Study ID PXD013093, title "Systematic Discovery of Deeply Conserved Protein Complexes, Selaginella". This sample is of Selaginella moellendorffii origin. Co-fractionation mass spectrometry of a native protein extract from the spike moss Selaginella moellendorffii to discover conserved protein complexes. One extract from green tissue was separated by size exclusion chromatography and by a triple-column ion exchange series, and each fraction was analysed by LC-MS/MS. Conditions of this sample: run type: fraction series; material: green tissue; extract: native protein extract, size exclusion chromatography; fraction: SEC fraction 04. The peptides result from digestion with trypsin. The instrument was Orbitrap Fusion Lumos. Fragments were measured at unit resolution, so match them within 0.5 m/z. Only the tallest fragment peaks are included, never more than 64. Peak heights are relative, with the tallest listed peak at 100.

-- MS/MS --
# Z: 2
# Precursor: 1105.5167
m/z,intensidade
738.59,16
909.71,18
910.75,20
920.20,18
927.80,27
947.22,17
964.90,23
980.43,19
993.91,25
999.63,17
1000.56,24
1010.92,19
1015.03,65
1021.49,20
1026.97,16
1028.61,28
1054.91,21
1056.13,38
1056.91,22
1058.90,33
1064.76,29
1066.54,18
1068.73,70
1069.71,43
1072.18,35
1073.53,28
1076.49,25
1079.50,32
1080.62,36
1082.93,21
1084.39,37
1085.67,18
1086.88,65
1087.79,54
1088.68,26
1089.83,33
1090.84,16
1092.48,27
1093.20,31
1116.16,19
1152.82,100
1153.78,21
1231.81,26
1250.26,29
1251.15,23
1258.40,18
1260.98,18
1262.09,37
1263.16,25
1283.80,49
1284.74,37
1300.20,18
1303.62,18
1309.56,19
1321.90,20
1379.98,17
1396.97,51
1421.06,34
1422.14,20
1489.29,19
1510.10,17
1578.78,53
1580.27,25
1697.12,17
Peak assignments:
y6: 738.59
y10: 1152.82
y11: 1283.80
y12: 1396.97
y13: 1510.10
y18++: 1026.97
b9: 927.80
b10: 1058.90
y12-NH3: 1379.98
b9-H2O: 909.71
b9-NH3: 910.75
y10 isotope: 1153.78
y11 isotope: 1284.74
What it could be:
1) SAENLGELLMGDEIESSPYR	probable
Mods: none
Formula: C93H148N24O36S
Calculated monoisotopic mass: 2209.0209 Da
Backbone bonds with an ion: 6 of 19
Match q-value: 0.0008